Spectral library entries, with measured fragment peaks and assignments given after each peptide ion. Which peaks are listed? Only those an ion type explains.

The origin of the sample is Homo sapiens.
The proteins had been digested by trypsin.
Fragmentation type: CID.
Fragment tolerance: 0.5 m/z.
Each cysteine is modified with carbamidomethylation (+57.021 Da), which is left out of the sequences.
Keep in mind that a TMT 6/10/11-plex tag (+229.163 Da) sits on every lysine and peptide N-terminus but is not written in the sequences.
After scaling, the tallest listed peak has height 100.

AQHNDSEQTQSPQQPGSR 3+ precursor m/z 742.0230
> [416.25] 42 y4
> [417.24] 9 y4 iso1
> [429.23] 3 b2
> [506.33] 5 b7(2+)
> [544.26] 5 y5
> [566.28] 3 b3
> [570.47] 25 b8(2+)
> [611.95] 19 b9-18(2+)
> [620.64] 11 b9(2+)
> [676.08] 17 b10-18(2+)
> [685.06] 35 b10(2+)
> [719.53] 33 b11-18(2+)
> [728.56] 34 b11(2+)
> [736.19] 9 p-18(3+)
> [769.39] 38 y7
> [770.30] 16 y7 iso1
> [841.08] 18 b13(2+)
> [856.44] 35 y8
> [857.46] 15 y8 iso1
> [896.21] 12 b14-18(2+)
> [905.18] 100 b14(2+)
> [984.59] 6 y9
> [985.50] 4 y9 iso1
> [1011.59] 5 b7
> [1025.73] 3 b17(2+)
> [1085.55] 9 y10
> [1086.54] 4 y10 iso1
> [1455.72] 4 b11
Confidence in the match: 99%